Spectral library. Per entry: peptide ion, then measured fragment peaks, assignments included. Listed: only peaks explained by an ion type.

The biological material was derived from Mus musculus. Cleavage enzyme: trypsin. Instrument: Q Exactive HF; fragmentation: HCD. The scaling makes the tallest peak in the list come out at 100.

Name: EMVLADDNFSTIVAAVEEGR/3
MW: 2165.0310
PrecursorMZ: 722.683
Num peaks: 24
120.081 100 imm. F
175.119 21 y1
181.097 11 y3^2
232.141 32 y2
233.095 26 a2
242.150 18 internal VAA
243.078 7 b2-H2O
261.091 38 b2
284.197 10 internal VLA
342.147 28 b3-H2O
344.155 7 y3-NH3
360.158 20 b3
361.187 23 y3
455.234 16 b4-H2O
490.225 42 y4
589.293 49 y5
660.331 79 y6
731.370 91 y7
830.438 72 y8
888.380 10 b8
943.522 18 y9
1035.442 9 b9
1044.576 12 y10
1131.598 13 y11
Posterior probability: 0.99

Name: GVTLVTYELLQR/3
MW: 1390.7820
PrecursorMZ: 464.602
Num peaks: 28
129.102 100 a2
136.076 68 imm. Y
157.097 17 b2
157.108 3 y1-H2O
158.093 6 y1-NH3
175.119 42 y1
208.635 4 y3^2
240.134 17 b3-H2O
258.145 15 b3
265.176 3 y4^2
285.165 3 y2-H2O
286.151 19 y2-NH3
296.197 5 internal VTL-H2O
303.178 38 y2
314.207 8 internal VTL
353.220 10 b4-H2O
371.229 7 b4
394.160 6 internal TYE
399.236 7 y3-NH3
416.261 61 y3
512.321 3 y4-NH3
529.346 59 y4
553.333 5 b6-H2O
640.377 11 y5-H2O
658.388 24 y5
821.451 19 y6
922.499 27 y7
1021.566 15 y8
Posterior probability: 0.99

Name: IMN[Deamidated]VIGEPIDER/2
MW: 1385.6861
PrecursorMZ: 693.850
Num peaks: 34
143.118 4 internal IG-CO
171.113 5 internal IG
175.119 30 y1
183.149 12 internal PI-CO
185.165 9 internal VI-CO
187.071 3 internal GE
187.108 51 internal N[Deamidated]V-CO
201.123 9 internal ID-CO
211.145 3 internal PI
213.160 8 internal VI
215.103 14 internal N[Deamidated]V
217.137 83 a2
229.118 4 internal ID
245.132 22 b2
247.075 8 internal MN[Deamidated]
286.148 3 y2-H2O
300.155 4 internal IGE
304.161 100 y2
326.170 7 internal PID
328.186 22 internal N[Deamidated]VI
346.143 16 internal MN[Deamidated]V
360.160 4 b3
419.188 4 y3
431.232 20 a4
459.226 7 b4
612.301 6 b6-NH3
629.325 58 b6
758.369 7 b7
815.389 72 y7
928.473 83 y8
1027.538 13 y9
1125.541 4 y10-NH3
1142.569 38 y10
1273.621 3 y11
Posterior probability: 0.99